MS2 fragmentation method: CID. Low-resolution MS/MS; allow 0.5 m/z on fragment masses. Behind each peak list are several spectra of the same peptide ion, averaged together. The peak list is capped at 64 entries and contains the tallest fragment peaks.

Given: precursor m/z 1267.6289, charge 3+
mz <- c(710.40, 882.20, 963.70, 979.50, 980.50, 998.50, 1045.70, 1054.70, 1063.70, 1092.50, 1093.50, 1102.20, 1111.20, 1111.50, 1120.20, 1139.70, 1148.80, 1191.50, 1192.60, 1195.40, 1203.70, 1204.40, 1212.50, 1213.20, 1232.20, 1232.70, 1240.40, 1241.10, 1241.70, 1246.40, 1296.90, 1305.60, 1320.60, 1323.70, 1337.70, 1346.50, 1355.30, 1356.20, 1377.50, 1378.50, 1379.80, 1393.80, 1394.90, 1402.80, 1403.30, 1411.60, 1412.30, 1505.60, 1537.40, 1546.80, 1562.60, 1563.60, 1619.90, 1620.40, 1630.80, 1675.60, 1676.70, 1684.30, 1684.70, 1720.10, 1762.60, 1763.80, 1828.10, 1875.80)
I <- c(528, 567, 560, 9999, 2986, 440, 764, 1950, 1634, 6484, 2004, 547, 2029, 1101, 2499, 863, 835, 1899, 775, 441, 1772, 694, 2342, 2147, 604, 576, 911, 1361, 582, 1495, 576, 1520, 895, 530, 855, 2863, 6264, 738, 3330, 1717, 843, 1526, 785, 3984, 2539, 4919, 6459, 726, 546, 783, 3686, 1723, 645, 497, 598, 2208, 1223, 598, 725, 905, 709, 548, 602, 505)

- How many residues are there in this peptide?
  The peptide has 35 residues.

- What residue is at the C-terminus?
  Lysine, K.

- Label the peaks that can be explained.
  710.40 -> y6+, 979.50 -> y9+ +PTA, 1092.50 -> y10+ +L, 1191.50 -> y11+ +V, 1320.60 -> y12+ +E, 1377.50 -> y13+ +G, 1505.60 -> y14+ +Q, 1562.60 -> y15+ +G, 1675.60 -> y16+ +L, 1875.80 -> y18+ +TV, 1630.80 -> y30++, 998.50 -> b10+, 1762.60 -> b16+, 1063.70 -> b19++ +YTV, 1120.20 -> b20++ +L, 1148.80 -> b21++ +G, 1212.50 -> b22++ +Q, 1241.10 -> b23++ +G, 1305.60 -> b24++ +E, 1355.30 -> b25++ +V, 1411.60 -> b26++ +L, 1619.90 -> b30++, 1684.30 -> b31++ +E, 1720.10 -> b32++ +A, 1828.10 -> b34++ +SE, 1111.20 -> b20-H2O++, 1203.70 -> b22-H2O++, 1232.20 -> b23-H2O++, 1139.70 -> y31+++ or b21-H2O++, 1346.50 -> b25-NH3++ or b25-H2O++, 980.50 -> y9+ M+1, 1093.50 -> y10+ M+1, 1192.60 -> y11+ M+1, 1378.50 -> y13+ M+1, 1563.60 -> y15+ M+1, 1676.70 -> y16+ M+1

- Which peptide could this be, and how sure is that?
  LGTIRPSSSVM[+15.9949]NM[+15.9949]NEIYTVLGQGEVLPTAFEASEK
Chance of being right: 99%

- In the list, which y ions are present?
  y6, y9, y10, y11, y12, y13, y14, y15, y16, y18 and y30.

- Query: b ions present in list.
  b10, b16, b19, b20, b21, b22, b23, b24, b25, b26, b30, b31, b32 and b34.